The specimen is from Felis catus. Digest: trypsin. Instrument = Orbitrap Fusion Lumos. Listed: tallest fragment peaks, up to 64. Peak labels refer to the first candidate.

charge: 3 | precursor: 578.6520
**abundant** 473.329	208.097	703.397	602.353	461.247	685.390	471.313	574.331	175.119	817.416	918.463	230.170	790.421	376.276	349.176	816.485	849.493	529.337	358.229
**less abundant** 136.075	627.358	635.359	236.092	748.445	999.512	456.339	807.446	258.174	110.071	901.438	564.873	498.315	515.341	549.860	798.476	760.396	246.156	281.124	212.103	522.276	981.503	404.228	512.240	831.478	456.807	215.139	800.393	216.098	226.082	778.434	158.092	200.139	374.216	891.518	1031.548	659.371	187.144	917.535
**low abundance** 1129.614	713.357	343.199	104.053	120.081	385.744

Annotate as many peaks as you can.
y1 175.119 | y2 246.156 | y3 374.216 | y4 461.247 | y5 574.331 | y7 817.416 | y8 918.463 | y9 1031.548 | b1 358.229 | b2 471.313 | b3 602.353 | b4 703.397 | b5 816.485 | b6 917.535 | y1-NH3 158.092 | y7-NH3 800.393 | y8-NH3 901.438 | b4-H2O 685.390 | b5-H2O 798.476 | internal TL-CO 187.144 | internal TL 215.139 | internal TN 216.098 | immonium M 104.053 | whole tag 230.170

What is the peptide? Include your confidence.
(+229.16)-QLMTLTNELSQAR
How sure: 0.99

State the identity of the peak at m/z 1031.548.
The ion at m/z 1031.548 is y9, corresponding to the last 9 residues (LTNELSQAR), charge 1+.

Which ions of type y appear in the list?
y1, y2, y3, y4, y5, y7, y8 and y9.